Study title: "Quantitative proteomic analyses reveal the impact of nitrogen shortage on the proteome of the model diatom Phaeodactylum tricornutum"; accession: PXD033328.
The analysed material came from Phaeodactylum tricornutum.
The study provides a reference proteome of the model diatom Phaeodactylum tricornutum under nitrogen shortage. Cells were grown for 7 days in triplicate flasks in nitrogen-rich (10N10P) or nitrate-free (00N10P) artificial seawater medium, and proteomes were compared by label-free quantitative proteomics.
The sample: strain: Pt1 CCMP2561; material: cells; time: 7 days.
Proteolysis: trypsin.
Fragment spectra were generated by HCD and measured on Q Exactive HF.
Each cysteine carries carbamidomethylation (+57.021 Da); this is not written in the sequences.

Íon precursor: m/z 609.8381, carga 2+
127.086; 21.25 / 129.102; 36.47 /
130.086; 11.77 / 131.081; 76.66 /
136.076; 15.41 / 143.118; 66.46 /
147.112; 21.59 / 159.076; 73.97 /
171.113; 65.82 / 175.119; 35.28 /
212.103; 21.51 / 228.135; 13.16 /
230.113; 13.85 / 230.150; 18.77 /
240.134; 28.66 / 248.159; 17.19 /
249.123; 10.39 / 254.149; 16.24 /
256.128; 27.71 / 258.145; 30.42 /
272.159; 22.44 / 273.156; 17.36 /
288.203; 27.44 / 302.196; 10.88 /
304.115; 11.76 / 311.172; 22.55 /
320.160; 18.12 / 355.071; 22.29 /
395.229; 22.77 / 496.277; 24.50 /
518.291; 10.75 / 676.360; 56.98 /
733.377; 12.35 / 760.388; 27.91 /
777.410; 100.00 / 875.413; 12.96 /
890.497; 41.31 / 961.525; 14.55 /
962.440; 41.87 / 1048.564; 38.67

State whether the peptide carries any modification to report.
No, none.

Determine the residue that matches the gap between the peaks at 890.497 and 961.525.
Here the gap is 71.028, a match for alanine (A) with its residue mass of 71.037.

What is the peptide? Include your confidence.
VASALTGTTELR [0.99]

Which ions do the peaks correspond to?
internal AS-CO (131.081); a2 (143.118); internal AS (159.076); b2 (171.113); y1 (175.119); internal ASA-H2O (212.103); internal ASA (230.113); a3 (230.150); b3-H2O (240.134); internal SAL-H2O (254.149); b3 (258.145); internal SAL (272.159); y2 (288.203); b4-H2O (311.172); y4 (518.291); y6 (676.360); y7-NH3 (760.388); y7 (777.410); y8 (890.497); y9 (961.525); y10 (1048.564)